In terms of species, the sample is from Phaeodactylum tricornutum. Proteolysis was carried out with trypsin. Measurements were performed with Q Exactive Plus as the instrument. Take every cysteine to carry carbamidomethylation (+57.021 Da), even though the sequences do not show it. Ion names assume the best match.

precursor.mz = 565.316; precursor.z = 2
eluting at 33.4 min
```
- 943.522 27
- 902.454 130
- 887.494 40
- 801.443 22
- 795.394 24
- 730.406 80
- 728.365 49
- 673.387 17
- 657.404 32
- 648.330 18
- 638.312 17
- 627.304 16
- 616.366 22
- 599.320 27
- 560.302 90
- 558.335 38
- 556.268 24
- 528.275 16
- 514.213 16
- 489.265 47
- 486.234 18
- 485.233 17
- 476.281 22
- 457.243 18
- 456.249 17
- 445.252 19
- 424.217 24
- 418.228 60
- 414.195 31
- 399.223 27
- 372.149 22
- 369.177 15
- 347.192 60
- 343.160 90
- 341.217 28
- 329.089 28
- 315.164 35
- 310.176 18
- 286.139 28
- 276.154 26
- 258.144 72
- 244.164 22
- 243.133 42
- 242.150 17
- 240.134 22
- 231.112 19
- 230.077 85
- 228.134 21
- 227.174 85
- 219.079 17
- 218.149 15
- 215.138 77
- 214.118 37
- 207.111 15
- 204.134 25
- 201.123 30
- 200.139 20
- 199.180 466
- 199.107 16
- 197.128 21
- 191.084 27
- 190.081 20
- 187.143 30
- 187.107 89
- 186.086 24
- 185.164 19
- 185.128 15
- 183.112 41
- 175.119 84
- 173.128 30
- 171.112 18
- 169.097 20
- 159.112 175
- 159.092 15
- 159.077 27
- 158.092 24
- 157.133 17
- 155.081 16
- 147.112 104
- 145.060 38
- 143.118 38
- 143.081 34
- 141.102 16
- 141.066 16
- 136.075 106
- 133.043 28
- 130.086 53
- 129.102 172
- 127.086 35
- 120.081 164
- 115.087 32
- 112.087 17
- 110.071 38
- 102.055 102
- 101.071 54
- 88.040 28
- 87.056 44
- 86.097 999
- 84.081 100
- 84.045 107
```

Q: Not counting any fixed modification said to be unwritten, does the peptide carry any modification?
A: Modifications to report: none.

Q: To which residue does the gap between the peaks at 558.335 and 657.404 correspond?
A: The gap is 99.069, which matches valine (V), residue mass 99.068.

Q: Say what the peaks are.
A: 84.045 = imm. E-H2O, 86.097 = imm. L/I, 101.071 = imm. Q, 102.055 = imm. E, 112.087 = imm. R-NH3, 158.092 = y1-NH3, 175.119 = y1, 215.138 = a2, 243.133 = b2, 341.217 = int. VLQ, 445.252 = y4, 558.335 = y5, 657.404 = y6, 887.494 = y8

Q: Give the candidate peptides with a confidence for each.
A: LETEVLQAAR (highly likely)

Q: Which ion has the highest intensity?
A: The ion imm. L/I gives the peak at m/z 86.097; it corresponds to the immonium ion of leucine or isoleucine.

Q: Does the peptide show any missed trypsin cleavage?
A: It has none.